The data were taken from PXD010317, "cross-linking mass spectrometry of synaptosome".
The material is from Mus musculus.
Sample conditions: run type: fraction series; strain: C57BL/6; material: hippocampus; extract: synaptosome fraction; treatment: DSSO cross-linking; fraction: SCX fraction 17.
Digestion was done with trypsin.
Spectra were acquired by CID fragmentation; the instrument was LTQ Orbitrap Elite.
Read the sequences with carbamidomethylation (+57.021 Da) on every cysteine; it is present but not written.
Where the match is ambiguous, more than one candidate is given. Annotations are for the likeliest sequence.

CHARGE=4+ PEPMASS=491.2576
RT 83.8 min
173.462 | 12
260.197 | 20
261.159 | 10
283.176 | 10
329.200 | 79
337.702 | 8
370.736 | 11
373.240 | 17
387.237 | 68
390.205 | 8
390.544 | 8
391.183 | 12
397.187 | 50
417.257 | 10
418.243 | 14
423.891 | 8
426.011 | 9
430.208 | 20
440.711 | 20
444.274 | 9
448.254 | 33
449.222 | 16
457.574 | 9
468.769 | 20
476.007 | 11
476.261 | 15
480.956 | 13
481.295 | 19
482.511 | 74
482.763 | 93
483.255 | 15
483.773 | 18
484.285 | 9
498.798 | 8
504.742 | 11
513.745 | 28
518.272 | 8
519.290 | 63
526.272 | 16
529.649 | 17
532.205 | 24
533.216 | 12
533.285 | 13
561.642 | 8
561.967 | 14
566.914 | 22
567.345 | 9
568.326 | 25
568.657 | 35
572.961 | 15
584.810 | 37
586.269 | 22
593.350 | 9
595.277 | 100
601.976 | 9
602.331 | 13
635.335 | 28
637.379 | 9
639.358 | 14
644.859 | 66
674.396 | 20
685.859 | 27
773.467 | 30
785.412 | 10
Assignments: none
Suggested sequence: no confident match
Neutral mass: 1961.001 Da